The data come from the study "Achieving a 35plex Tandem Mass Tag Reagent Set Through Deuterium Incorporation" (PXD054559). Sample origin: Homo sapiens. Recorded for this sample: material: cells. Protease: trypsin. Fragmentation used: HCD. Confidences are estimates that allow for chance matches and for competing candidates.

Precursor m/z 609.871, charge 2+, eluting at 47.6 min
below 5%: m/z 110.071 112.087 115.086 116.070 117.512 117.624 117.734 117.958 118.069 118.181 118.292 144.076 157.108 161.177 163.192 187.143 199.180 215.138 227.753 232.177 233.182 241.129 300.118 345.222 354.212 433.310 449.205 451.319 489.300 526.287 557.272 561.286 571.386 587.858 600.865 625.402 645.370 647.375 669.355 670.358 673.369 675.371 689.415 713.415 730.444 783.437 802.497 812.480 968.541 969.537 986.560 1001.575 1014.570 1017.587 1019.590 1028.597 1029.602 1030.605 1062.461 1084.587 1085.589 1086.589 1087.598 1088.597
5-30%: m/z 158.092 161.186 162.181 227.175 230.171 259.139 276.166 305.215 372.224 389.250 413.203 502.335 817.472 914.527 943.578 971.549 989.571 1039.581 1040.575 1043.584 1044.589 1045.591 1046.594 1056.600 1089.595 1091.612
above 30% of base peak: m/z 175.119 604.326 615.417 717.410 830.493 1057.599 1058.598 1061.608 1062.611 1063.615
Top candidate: (tmtpro)-PSDLILTR
Assignment confidence: near certain, 99%
Chemical formula: C48[13C]7H96N12[15N]2O16
Bonds covered: 7 of 7
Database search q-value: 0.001
Peptide ends: one end was not made by the enzyme
Stretches of unproven order: none
Annotation:
112.087 imm. R-NH3
157.108 y1-H2O+
158.092 y1-NH3+
175.119 y1+
259.139 y2-NH3+
276.166 y2+
305.215 intact tag
372.224 y3-NH3+
389.250 y3+
489.300 b2+
502.335 y4+
600.865 prec-H2O++
604.326 b3+
615.417 y5+
689.415 a4+
713.415 y6-NH3+
717.410 b4+
730.444 y6+
802.497 a5+
812.480 b5-H2O+
817.472 y7+
830.493 b5+
943.578 b6+